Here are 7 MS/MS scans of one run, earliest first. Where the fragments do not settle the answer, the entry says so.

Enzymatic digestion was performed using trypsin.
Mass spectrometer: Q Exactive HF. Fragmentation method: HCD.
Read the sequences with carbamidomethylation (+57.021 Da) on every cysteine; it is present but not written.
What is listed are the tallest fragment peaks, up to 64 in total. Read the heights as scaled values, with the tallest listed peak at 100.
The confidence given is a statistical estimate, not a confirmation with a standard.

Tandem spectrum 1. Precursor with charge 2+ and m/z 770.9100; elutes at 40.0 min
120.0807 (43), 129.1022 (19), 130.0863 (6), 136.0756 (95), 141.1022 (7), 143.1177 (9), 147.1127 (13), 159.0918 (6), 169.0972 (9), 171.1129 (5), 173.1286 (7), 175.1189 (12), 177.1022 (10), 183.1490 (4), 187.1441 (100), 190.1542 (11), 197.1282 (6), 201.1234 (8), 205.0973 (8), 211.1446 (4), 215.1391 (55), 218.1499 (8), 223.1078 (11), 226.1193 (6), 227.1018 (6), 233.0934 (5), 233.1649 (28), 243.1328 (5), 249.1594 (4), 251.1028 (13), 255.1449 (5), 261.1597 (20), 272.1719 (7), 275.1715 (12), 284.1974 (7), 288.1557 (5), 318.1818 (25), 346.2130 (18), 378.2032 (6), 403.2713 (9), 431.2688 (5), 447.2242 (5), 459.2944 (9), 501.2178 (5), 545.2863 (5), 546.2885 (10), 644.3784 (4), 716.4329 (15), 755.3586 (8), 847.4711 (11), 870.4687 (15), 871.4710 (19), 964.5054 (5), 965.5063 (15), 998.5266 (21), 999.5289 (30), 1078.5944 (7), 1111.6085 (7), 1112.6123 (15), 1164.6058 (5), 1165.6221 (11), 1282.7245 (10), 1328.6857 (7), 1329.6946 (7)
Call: TLYSLDMGSLIAGAK isolated at M+1 - 99%
Assigned peaks:
- y1, 147.1127
- y2, 218.1499
- y3, 275.1715
- y4, 346.2130
- y5, 459.2944
- y8, 716.4329
- y9, 847.4711
- b2, 215.1391
- b3, 378.2032
- y1-18, 129.1022
- y1-17, 130.0863
- y2-17, 201.1234
- b2-18, 197.1282
- b4-18, 447.2242
- a2, 187.1441
- internal YS-28, 223.1078
- internal YS-18, 233.0934
- internal YS, 251.1028
- Y immonium, 136.0756

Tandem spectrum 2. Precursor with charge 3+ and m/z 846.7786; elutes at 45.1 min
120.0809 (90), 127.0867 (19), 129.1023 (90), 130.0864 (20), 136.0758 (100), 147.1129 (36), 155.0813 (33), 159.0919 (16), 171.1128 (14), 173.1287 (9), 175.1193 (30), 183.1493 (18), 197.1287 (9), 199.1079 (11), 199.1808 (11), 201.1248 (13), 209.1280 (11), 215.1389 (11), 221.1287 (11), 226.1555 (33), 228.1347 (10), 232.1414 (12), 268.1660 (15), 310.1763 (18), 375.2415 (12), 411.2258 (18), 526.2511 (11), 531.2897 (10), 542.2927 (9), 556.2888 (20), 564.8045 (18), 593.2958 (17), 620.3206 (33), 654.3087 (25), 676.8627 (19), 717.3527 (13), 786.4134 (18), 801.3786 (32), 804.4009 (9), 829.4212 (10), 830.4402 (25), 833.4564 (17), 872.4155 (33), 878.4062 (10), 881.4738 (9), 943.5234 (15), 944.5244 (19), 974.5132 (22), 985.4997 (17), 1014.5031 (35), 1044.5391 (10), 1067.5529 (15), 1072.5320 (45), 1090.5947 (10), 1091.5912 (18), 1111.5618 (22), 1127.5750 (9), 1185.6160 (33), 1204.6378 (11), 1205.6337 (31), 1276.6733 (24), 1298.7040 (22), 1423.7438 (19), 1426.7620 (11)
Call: KPTFGICLGHQLLSLAFGADTYK isolated at M+1 - 98%
Assigned peaks:
- y1, 147.1129
- y2, 310.1763
- y3, 411.2258
- y4, 526.2511
- y6, 654.3087
- y7, 801.3786
- y8, 872.4155
- y9, 985.4997
- y10, 1072.5320
- y11, 1185.6160
- y12, 1298.7040
- y13, 1426.7620
- b2, 226.1555
- b5, 531.2897
- b7, 804.4009
- b9, 974.5132
- b10, 1111.5618
- b10^2, 556.2888
- b11^2, 620.3206
- b12^2, 676.8627
- b15^2, 833.4564
- y1-18, 129.1023
- y1-17, 130.0864
- b2-17, 209.1280
- internal GI, 171.1128
- internal LS-28, 173.1287
- internal PT, 199.1079
- internal LS, 201.1248
- F immonium, 120.0809
- Y immonium, 136.0758

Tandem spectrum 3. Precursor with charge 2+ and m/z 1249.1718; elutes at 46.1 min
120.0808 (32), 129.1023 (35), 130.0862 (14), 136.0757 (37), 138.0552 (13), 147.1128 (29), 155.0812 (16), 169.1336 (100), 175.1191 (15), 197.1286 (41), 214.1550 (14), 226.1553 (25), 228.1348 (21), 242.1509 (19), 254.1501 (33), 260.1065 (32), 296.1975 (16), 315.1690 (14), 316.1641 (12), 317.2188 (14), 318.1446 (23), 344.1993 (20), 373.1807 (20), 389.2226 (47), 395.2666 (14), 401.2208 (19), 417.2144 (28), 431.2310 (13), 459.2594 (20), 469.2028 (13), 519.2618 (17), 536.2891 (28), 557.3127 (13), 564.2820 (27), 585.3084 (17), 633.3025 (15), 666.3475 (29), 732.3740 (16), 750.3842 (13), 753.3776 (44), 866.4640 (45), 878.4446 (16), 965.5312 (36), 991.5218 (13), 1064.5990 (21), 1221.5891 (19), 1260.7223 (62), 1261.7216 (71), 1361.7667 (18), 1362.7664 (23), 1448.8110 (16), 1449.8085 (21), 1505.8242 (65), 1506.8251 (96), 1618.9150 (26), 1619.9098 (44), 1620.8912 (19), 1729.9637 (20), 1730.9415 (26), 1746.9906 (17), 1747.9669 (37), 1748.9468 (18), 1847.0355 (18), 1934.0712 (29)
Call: YGPVFSVQLGSTPVVVLSGYEAVK isolated at M+1 - 99%
Assigned peaks:
- y1, 147.1128
- y3, 317.2188
- y6, 666.3475
- y7, 753.3776
- y8, 866.4640
- y9, 965.5312
- y10, 1064.5990
- y12, 1260.7223
- y13, 1361.7667
- y14, 1448.8110
- y15, 1505.8242
- y16, 1618.9150
- b3, 318.1446
- b4, 417.2144
- b5, 564.2820
- b7, 750.3842
- b8, 878.4446
- b9, 991.5218
- y1-18, 129.1023
- y1-17, 130.0862
- b6-18, 633.3025
- b7-18, 732.3740
- a5, 536.2891
- internal GPV, 254.1501
- internal PVV, 296.1975
- internal SVQ, 315.1690
- internal PVF, 344.1993
- internal PVVV, 395.2666
- internal GPVF, 401.2208
- internal PVFS, 431.2310
- F immonium, 120.0808
- Y immonium, 136.0757
- y12 iso1, 1261.7216
- y13 iso1, 1362.7664
- y14 iso1, 1449.8085
- y15 iso1, 1506.8251
- y16 iso1, 1619.9098

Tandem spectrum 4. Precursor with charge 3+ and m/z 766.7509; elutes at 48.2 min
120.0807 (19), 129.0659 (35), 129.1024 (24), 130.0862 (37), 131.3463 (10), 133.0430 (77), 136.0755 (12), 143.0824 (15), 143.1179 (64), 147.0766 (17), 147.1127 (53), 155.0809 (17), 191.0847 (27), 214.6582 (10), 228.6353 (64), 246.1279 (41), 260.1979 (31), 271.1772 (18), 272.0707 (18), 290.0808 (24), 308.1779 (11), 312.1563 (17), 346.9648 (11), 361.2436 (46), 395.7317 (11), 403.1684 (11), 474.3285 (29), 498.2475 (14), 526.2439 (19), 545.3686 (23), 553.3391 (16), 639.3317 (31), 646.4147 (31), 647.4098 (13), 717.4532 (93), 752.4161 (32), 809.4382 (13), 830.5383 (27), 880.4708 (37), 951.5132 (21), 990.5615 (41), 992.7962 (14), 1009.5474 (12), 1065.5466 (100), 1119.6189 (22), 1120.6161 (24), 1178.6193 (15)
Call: SMIGHLLGAAGGIECIATALTIK isolated at M+1 - 99%
Assigned peaks:
- y1, 147.1127
- y2, 260.1979
- y3, 361.2436
- y4, 474.3285
- y5, 545.3686
- y6, 646.4147
- y7, 717.4532
- y8, 830.5383
- y9, 990.5615
- y10, 1119.6189
- b5, 526.2439
- b6, 639.3317
- b7, 752.4161
- b8, 809.4382
- b9, 880.4708
- b10, 951.5132
- b12, 1065.5466
- b13, 1178.6193
- y1-18, 129.1024
- y1-17, 130.0862
- a2, 191.0847
- a5, 498.2475
- internal GA, 129.0659
- internal AA, 143.0824
- internal EC-18, 272.0707
- internal EC, 290.0808
- internal IEC, 403.1684
- C(cam) immonium, 133.0430
- y10 iso1, 1120.6161

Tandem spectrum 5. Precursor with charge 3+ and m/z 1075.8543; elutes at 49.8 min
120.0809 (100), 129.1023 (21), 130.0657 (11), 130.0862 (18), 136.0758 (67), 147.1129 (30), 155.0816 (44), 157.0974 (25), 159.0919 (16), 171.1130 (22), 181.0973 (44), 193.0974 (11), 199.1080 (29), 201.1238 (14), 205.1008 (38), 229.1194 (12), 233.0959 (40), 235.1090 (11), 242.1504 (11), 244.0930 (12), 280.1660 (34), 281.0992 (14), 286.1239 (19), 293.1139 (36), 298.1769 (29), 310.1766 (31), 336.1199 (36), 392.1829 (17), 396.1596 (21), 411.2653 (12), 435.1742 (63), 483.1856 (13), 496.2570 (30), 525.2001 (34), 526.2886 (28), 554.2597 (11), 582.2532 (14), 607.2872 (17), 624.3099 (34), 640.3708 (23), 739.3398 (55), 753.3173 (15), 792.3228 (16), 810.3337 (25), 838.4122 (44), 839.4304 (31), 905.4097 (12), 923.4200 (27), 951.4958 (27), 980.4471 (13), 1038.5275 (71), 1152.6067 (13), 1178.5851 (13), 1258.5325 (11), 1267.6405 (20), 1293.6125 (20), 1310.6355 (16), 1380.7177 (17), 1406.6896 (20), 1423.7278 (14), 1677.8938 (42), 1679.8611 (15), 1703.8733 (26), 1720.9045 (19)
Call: TMYEVEGIGYDFVPTVLDRSLVDQ(deam)WYK isolated at M+1 - 65%; else TMYEVEGIGYDFVPTVLDRSLVDQWYK isolated at M+2 - 25%
Assigned peaks for the first candidate:
- y1, 147.1129
- y2, 310.1766
- y3, 496.2570
- y10, 1310.6355
- y11, 1423.7278
- y14, 1720.9045
- b2, 233.0959
- b3, 396.1596
- b4, 525.2001
- b6, 753.3173
- b7, 810.3337
- b8, 923.4200
- b9, 980.4471
- b11, 1258.5325
- y1-18, 129.1023
- y1-17, 130.0862
- y4-18, 607.2872
- y9-17, 1178.5851
- y10-17, 1293.6125
- y11-17, 1406.6896
- y14-17, 1703.8733
- b7-18, 792.3228
- b8-18, 905.4097
- a2, 205.1008
- internal GI, 171.1130
- internal PT-18, 181.0973
- internal PT, 199.1080
- internal TV, 201.1238
- internal EV, 229.1194
- internal VPT-18, 280.1660
- internal YE, 293.1139
- internal VPT, 298.1769
- internal GYD, 336.1199
- internal YEV, 392.1829
- internal GYDF, 483.1856
- internal PTVLD, 526.2886
- F immonium, 120.0809
- Y immonium, 136.0758
- W immonium, 159.0919

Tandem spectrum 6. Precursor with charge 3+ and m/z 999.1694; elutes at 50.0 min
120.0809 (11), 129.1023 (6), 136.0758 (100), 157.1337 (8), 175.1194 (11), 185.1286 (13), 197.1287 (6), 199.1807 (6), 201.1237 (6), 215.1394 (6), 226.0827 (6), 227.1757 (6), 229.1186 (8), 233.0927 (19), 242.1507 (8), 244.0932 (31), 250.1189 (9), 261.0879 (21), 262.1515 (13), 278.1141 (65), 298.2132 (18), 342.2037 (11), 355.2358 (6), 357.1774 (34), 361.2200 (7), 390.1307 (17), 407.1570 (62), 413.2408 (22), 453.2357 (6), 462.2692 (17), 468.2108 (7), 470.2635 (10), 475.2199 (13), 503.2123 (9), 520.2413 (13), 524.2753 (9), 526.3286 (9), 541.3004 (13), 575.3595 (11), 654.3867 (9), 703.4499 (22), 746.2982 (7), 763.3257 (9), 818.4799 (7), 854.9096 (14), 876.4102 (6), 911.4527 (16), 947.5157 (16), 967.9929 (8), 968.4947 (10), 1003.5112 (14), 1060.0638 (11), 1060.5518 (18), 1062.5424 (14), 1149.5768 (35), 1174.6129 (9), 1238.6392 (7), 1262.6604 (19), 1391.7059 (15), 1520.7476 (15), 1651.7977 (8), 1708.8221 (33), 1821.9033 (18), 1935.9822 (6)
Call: YNELQDIIAILGMEELSDEDKLTVSR isolated at M+1 - 99%
Assigned peaks:
- y1, 175.1194
- y2, 262.1515
- y3, 361.2200
- y4, 462.2692
- y5, 575.3595
- y6, 703.4499
- y7, 818.4799
- y8, 947.5157
- y9, 1062.5424
- y10, 1149.5768
- y11, 1262.6604
- y12, 1391.7059
- y13, 1520.7476
- y14, 1651.7977
- y15, 1708.8221
- y15^2, 854.9096
- y16, 1821.9033
- y16^2, 911.4527
- y17^2, 967.9929
- y18^2, 1003.5112
- y19^2, 1060.0638
- b2, 278.1141
- b3, 407.1570
- b4, 520.2413
- b6, 763.3257
- b7, 876.4102
- b2-17, 261.0879
- b3-17, 390.1307
- b4-17, 503.2123
- b6-17, 746.2982
- a2, 250.1189
- internal IA-28, 157.1337
- internal IA, 185.1286
- internal LT-18, 197.1287
- internal II-28, 199.1807
- internal LS, 201.1237
- internal LT, 215.1394
- internal NE-18, 226.0827
- internal II, 227.1757
- internal DI, 229.1186
- internal LQ, 242.1507
- internal NE, 244.0932
- internal IIA, 298.2132
- internal DII, 342.2037
- internal AILG, 355.2358
- internal NEL, 357.1774
- internal DIIA, 413.2408
- internal LQDI, 470.2635
- Y immonium, 136.0758
- y17^2 iso1, 968.4947

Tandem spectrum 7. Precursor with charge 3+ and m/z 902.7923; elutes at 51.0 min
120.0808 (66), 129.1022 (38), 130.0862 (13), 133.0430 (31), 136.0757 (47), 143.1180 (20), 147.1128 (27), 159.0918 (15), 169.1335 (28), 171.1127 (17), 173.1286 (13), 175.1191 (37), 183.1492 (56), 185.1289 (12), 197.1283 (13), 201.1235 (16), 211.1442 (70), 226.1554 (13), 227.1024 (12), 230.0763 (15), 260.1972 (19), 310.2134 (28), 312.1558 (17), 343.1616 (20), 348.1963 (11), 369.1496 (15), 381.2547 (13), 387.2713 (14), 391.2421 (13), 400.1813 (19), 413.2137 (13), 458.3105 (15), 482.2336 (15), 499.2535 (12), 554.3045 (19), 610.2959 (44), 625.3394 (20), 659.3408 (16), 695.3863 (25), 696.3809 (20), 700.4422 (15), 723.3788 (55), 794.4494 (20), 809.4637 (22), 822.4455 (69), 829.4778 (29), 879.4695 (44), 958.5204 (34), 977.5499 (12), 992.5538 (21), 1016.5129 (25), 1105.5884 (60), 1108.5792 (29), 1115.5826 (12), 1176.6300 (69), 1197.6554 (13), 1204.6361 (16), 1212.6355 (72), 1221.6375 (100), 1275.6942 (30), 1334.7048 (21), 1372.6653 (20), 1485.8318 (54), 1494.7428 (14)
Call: RN(-nh3)DIQIVGINDLCPVDYLAYMLK - 60%; else RNDIQ(-nh3)IVGINDLCPVDYLAYMLK - 10%
Assigned peaks for the first candidate:
- y1, 147.1128
- y2, 260.1972
- y3, 391.2421
- y4, 554.3045
- y5, 625.3394
- y8, 1016.5129
- y9, 1115.5826
- y10, 1212.6355
- y11, 1372.6653
- b3, 369.1496
- b4, 482.2336
- b5, 610.2959
- b6, 723.3788
- b7, 822.4455
- b8, 879.4695
- b9, 992.5538
- b12, 1334.7048
- b13, 1494.7428
- y1-18, 129.1022
- y1-17, 130.0862
- b12-17^2, 659.3408
- a6, 695.3863
- a7, 794.4494
- internal PVD, 312.1558
- internal IND, 343.1616
- internal GIND, 400.1813
- C(cam) immonium, 133.0430
- Y immonium, 136.0757